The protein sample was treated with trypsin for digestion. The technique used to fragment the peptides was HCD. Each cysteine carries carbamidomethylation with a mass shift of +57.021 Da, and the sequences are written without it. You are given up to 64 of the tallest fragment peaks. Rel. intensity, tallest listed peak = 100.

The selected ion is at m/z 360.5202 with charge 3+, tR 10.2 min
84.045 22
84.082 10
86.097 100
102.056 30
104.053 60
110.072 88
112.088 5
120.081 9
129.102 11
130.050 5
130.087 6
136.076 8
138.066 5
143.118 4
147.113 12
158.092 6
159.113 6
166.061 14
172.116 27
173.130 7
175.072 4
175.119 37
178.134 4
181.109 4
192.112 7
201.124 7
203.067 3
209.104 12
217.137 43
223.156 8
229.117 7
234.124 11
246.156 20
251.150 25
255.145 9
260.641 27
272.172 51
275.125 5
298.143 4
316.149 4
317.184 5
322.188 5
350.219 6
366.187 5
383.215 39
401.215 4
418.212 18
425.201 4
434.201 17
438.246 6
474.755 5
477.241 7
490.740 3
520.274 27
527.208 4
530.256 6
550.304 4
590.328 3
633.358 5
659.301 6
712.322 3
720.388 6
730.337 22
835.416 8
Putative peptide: MIDSLHHAR
Confidence in the match: firm
Modifications: none
Formula: C45H74N16O13S
Bonds covered: 8 of 8
Observed mass: 1078.539 Da
Order taken from the database: none
Fragment matches:
imm. L/I 86.097
imm. M 104.053
imm. H 110.072
imm. R-NH3 112.088
y1-NH3 158.092
int SL-CO 173.130
int DS-CO 175.072
y1 175.119
int HA-CO 181.109
y3++ 192.112
int SL 201.124
int DS 203.067
int HA 209.104
a2 217.137
int LH-CO 223.156
int ID 229.117
y2 246.156
int LH 251.150
y4++ 260.641
int HH 275.125
int IDS 316.149
y5++ 317.184
y3-NH3 366.187
y3 383.215
y7++ 418.212
y8++ 474.755
y4 520.274
y5 633.358
y6 720.388
y7 835.416